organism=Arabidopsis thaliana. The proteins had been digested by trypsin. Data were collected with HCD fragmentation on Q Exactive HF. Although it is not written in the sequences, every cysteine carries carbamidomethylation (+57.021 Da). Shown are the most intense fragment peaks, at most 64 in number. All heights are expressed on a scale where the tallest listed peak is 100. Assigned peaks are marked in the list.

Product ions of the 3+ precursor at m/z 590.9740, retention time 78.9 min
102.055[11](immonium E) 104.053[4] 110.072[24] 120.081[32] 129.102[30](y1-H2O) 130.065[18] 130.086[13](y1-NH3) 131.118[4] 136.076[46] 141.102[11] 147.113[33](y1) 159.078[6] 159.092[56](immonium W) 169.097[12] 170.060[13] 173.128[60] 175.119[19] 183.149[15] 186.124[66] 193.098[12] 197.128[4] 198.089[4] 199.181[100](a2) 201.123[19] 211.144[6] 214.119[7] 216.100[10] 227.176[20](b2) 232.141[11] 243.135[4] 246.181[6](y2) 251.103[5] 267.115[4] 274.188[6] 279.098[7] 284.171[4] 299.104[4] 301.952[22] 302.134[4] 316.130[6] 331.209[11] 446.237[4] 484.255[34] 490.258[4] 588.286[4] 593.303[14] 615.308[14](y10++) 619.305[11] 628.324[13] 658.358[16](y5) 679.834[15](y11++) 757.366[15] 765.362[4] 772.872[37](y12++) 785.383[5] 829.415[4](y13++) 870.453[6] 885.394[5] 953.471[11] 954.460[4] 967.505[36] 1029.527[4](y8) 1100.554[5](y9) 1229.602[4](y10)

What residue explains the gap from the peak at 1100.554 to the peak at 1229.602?
The distance between the peaks is 129.048, which fits the residue mass of glutamate (E), 129.043.

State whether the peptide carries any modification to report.
None.

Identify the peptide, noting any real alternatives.
LLWEEAENKPEWVK (confidence 99%)